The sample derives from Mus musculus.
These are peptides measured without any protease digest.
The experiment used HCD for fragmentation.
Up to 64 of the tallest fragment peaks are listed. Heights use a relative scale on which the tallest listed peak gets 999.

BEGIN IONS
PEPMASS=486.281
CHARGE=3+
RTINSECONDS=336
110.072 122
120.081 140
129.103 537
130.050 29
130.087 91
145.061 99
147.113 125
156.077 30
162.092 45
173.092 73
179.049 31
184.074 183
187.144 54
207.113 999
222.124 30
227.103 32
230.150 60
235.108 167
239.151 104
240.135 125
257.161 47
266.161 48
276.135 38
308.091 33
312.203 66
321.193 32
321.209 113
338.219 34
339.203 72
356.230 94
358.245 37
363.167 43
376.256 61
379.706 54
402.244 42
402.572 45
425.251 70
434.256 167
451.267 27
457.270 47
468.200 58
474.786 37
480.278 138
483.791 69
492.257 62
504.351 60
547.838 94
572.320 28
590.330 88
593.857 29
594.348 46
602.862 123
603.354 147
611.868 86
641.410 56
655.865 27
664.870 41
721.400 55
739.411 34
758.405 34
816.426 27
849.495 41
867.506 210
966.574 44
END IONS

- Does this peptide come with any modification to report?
  None.

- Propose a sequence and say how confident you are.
  SFQKVPEHKTKK
ID confidence: firm
Runners-up: none in contention

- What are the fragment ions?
  H immonium at 110.072, F immonium at 120.081, y(1)-H2O at 129.103, y(1)-NH3 at 130.087, y(1) at 147.113, a(2) at 207.113, int(PE) at 227.103, int(KT) at 230.150, b(2) at 235.108, int(QK) at 257.161, int(HK) at 266.161, int(FQ) at 276.135, y(5)-H2O 2+ at 312.203, y(5) 2+ at 321.209, int(QKV) at 356.230, y(3)-H2O at 358.245, b(3) at 363.167, y(3) at 376.256, y(7)-H2O 2+ at 425.251, y(7) 2+ at 434.256, y(11) 3+ at 457.270, y(8)-H2O 2+ at 474.786, parent-H2O 3+ at 480.278, y(8) 2+ at 483.791, int(PEHK) at 492.257, y(4) at 504.351, y(9) 2+ at 547.838, b(5)-H2O at 572.320, b(5) at 590.330, y(10)-H2O 2+ at 602.862, y(10)-NH3 2+ at 603.354, y(10) 2+ at 611.868, y(5) at 641.410, b(11) 2+ at 655.865, int(PEHKTK) at 721.400, b(7) at 816.426, y(7)-H2O at 849.495, y(7) at 867.506, y(8) at 966.574